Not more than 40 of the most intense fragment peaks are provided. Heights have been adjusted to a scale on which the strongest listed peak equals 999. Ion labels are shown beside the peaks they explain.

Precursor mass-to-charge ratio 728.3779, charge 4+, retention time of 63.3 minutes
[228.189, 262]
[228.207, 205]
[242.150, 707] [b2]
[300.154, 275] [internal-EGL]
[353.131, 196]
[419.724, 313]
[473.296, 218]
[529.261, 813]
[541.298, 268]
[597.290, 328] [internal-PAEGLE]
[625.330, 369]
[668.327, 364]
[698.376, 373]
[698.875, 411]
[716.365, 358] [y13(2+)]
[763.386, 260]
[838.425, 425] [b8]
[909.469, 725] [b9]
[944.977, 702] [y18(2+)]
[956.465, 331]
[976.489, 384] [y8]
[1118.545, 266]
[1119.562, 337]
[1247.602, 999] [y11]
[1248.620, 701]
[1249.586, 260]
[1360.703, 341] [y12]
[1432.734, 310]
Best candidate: IQPAEGLEAIGATDLAIEAATENEEVKK
Match confidence: probable, 90%
Other possibilities: none
PTMs: none
Calculated mass: 2909.4870 Da
Matched intensity: 46%
Bonds covered: 8 of 27
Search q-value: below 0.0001
Protein: 3-hydroxybutyryl-CoA dehydrogenase (CCNA_00752, A0A0H3C7Q1)
Location: 72-99
Order taken from the database: I1-Q2, P3-E8, G11-L15, E18-A20, T21-K28

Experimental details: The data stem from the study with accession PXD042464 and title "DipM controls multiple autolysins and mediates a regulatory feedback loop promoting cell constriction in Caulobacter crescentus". Taxon: Caulobacter vibrioides. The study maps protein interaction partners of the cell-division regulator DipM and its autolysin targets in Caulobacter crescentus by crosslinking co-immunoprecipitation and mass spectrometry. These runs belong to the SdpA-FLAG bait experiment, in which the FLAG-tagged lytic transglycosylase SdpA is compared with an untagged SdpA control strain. The sample: strain: NA1000 derivative; material: cells; extract: anti-FLAG co-immunoprecipitation after formaldehyde crosslinking. The digestion used trypsin. MS/MS on Q Exactive Plus, fragmentation by HCD.